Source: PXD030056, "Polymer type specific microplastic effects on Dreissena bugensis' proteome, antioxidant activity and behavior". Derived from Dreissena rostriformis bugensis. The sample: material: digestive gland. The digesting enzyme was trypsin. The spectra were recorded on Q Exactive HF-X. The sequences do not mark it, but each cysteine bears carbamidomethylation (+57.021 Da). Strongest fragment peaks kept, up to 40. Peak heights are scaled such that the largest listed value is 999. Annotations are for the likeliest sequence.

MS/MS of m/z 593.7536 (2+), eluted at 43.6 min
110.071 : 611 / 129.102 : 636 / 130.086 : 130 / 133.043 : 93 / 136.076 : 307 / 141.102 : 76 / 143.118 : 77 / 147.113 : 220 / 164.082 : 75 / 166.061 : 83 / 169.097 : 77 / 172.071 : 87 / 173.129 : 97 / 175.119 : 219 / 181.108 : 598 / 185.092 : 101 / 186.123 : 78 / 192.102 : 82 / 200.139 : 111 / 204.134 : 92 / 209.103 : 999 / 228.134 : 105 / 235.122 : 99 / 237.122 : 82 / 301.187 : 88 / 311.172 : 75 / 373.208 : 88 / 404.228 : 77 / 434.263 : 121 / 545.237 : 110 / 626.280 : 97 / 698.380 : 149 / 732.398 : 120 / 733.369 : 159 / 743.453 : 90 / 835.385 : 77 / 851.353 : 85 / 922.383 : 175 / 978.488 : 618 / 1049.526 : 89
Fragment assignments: 175.119 = y1 +R | 851.353 = y6 | 922.383 = y7 +A | 237.122 = a2 | 133.043 = immonium C(cam) | 136.076 = immonium Y
Ranked matches:
1. YTACENCLR 70%
2. something else 30%